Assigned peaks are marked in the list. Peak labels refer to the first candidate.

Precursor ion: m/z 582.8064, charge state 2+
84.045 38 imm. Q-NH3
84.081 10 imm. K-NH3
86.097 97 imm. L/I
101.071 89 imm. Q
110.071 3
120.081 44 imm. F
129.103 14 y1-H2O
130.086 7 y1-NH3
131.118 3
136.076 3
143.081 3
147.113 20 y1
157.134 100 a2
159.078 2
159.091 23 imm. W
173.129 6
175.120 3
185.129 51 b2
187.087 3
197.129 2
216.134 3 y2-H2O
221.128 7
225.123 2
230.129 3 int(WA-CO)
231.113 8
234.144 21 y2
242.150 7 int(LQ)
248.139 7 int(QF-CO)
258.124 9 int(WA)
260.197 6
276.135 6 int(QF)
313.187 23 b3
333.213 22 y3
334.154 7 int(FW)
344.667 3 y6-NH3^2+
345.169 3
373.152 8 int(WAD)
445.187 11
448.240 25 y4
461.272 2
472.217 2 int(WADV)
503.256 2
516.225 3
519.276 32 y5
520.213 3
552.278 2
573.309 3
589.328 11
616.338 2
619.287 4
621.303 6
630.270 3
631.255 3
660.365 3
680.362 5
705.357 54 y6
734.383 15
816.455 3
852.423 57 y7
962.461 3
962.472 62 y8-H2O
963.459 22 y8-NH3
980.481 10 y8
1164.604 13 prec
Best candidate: ALQFWADVSK
Certainty: almost certain
Other candidates: -
Monoisotopic mass: 1163.5975 Da
Error: +0.6 ppm
Bond coverage: 8 of 9
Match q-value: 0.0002
Protein match: Peptidase metallopeptidase domain-containing protein (NEMVEDRAFT_v1g164094, A7RY78)
Position in protein: 127-136
Neutral mass: 1163.598 Da

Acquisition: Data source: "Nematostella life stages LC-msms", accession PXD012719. The sample was obtained from Nematostella vectensis. Digested with trypsin. Measurements were performed with Q Exactive as the instrument. Fragment m/z values are singly charged equivalents where a charge could be assigned, and as recorded otherwise.